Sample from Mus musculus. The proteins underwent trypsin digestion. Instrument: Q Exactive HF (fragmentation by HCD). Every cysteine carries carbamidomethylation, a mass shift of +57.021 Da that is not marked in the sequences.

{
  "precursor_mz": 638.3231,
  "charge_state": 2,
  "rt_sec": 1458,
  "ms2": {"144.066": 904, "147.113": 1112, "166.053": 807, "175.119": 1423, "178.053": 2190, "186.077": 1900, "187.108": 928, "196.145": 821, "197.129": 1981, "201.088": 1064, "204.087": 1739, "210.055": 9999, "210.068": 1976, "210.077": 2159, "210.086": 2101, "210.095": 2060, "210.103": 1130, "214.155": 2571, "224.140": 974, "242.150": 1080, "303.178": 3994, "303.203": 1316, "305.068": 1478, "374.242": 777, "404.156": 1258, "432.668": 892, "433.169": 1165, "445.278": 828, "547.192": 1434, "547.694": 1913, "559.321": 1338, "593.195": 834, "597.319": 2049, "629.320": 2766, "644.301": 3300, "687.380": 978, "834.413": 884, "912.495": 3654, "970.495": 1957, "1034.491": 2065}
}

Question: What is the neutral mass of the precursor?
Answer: It is 1274.632 Da, since (m/z − 1.00728) × 2 gives that value.

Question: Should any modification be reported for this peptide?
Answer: Yes. Modification entry: oxidation on M5.

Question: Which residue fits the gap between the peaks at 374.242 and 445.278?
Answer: A gap of 71.036 fits alanine (A), residue mass 71.037.

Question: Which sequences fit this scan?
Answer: QLAEM(+15.99)QNAAGVK
Match probability: 99%

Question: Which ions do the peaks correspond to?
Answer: 147.113 is y1, 214.155 is a2, 224.140 is b2-H2O, 242.150 is b2, 303.203 is y3, 374.242 is y4, 445.278 is y5, 559.321 is y6, 629.320 is p-H2O++, 687.380 is y7, 834.413 is y8, 970.495 is y10-CH4SO, 1034.491 is y10